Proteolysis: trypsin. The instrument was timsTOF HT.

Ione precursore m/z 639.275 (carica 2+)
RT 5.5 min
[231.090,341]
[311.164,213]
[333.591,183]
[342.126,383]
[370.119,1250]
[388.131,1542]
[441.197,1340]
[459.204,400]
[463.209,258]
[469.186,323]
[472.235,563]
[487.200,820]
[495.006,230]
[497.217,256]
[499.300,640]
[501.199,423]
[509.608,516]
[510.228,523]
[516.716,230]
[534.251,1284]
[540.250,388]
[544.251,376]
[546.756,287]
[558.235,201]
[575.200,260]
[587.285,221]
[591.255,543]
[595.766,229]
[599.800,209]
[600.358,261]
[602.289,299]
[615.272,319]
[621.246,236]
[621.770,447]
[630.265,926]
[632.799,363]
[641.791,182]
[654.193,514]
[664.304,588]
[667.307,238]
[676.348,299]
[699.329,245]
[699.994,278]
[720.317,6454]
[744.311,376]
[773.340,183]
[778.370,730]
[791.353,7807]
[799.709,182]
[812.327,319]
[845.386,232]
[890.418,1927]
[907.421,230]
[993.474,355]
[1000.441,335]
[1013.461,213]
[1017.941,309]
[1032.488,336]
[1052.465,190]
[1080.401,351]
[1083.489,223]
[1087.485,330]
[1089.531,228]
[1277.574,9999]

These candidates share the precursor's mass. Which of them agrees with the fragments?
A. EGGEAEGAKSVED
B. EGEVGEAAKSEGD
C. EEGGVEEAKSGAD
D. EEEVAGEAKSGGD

D: EEEVAGEAKSGGD. How many b and y ions match? 0 for A, 2 for B, 1 for C and 13 for D.

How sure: 0.99
Assignments: 463.209 (y5), 534.251 (y6), 720.317 (y8), 791.353 (y9), 890.418 (y10), 510.228 (y11++), 388.131 (b3), 487.200 (b4), 558.235 (b5), 615.272 (b6), 744.311 (b7), 1087.485 (b11), 544.251 (b11++), 773.340 (y9-H2O), 370.119 (b3-H2O), 469.186 (b4-H2O), 1013.461 (b10-NH3), 459.204 (a4), 630.265 (p-H2O++)